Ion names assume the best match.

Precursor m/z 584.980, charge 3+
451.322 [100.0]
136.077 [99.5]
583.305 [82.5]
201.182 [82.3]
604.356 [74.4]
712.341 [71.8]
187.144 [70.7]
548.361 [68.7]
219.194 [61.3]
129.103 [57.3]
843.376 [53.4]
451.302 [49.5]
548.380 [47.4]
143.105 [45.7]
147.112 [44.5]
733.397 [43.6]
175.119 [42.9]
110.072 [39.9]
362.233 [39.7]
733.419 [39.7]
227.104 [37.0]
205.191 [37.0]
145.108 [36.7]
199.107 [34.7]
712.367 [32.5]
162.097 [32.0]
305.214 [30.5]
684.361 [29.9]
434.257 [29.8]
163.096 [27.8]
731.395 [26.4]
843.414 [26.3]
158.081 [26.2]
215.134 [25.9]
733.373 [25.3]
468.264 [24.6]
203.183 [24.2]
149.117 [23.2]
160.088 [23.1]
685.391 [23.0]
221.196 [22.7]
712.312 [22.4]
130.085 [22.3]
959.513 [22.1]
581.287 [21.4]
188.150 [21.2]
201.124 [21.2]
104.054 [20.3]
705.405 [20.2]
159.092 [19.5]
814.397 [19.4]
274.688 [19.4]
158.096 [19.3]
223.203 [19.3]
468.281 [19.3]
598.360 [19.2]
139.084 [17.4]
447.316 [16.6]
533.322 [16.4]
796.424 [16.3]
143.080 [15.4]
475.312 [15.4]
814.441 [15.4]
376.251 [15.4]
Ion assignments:
| m/z | ion |
|---|---|
| 451.322 | y_1+ |
| 604.356 | b_3+ |
| 548.380 | y_2+ |
| 733.397 | b_4+ |
| 362.233 | b_1+ |
| 305.214 | tag ion |
| 959.513 | b_6+ |
| 104.054 | imm. M |
| 705.405 | a_4+ |
| 274.688 | y_2++ |
| 447.316 | a_2+ |
| 475.312 | b_2+ |
Hits:
- [iTRAQ8plex]-GLEEPEMDPK[iTRAQ8plex] | high
Modified residues: an iTRAQ 8-plex tag on the N-terminus and an iTRAQ 8-plex tag on K10 | Monoisotopic mass: 1751.9225 Da | Explained intensity: 20% | Cleavages seen: 7 of 9 | From protein: Uncharacterized protein (HNRNPUL2, A0ABI7YLJ9) | Observed mass: 1751.918 Da | Residues whose order the peaks leave open: P5-E6, M7-D8

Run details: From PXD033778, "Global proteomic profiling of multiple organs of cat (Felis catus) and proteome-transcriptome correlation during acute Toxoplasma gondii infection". The origin of the sample is Felis catus. Sample conditions: time: 7 days post-infection. Digestion was done with trypsin. The measurements were made on TripleTOF 5600.